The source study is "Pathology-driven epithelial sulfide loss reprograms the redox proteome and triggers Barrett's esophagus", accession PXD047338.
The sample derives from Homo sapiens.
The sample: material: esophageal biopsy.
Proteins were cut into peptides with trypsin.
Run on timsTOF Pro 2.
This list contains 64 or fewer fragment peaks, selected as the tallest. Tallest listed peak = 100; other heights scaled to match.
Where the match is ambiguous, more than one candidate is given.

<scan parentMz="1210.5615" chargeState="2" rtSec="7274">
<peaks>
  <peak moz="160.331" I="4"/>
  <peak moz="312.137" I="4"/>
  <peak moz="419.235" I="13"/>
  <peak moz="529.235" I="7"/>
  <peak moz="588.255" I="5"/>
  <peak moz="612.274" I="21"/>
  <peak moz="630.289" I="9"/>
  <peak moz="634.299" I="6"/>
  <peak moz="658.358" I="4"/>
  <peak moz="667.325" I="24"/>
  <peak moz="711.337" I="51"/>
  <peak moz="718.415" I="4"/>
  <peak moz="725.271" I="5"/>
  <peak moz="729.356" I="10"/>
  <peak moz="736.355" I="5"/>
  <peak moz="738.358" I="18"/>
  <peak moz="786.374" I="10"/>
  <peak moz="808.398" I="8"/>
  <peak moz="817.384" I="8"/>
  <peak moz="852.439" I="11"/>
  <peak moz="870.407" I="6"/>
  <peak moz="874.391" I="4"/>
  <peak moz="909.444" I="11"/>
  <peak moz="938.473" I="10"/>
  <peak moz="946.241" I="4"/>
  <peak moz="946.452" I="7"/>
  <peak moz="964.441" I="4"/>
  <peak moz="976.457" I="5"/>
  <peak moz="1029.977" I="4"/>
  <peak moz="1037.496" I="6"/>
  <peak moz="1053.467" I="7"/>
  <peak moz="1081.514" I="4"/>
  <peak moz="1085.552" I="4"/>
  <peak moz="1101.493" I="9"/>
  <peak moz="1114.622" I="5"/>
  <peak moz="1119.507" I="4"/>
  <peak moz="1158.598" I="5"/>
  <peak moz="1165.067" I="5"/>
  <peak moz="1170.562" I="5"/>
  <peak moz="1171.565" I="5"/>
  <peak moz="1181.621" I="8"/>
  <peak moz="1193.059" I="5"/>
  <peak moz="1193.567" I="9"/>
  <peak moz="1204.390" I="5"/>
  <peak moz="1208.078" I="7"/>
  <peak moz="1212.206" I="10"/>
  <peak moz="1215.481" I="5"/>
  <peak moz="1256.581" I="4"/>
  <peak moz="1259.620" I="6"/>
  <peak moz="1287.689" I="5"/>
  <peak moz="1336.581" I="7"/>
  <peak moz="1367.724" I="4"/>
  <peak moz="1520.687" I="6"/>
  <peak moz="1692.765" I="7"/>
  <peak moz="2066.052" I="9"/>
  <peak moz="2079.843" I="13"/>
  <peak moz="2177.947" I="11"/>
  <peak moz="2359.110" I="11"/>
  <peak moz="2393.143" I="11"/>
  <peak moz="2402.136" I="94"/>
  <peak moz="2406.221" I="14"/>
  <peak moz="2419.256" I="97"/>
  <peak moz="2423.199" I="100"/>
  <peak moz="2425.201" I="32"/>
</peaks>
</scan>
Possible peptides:
#1 [Gln->pyro-Glu]-QFAAQTVGNTYGNFSLATM[Oxidation]FPR (good)
Chemical formula: C109H158N28O33S; Precursor mass error: -7.5 ppm; Cleavages seen: 10 of 21; Measured neutral mass: 2419.108 Da; Residues whose order the peaks leave open: Q1-F2, A3-Q5, N9-N13, S15-L16, T18-M19, F20-R22
Fragment ions:
b7-H2O	711.337
y5	667.325
b6-H2O	612.274
y6	738.358
y3	419.235
y8	938.473
b7	729.356
b8	786.374
b6	630.289
y17^2	946.452
b5	529.235
y19-NH3^2	1037.496
y9	1085.552
b3-H2O	312.137
y20^2	1081.514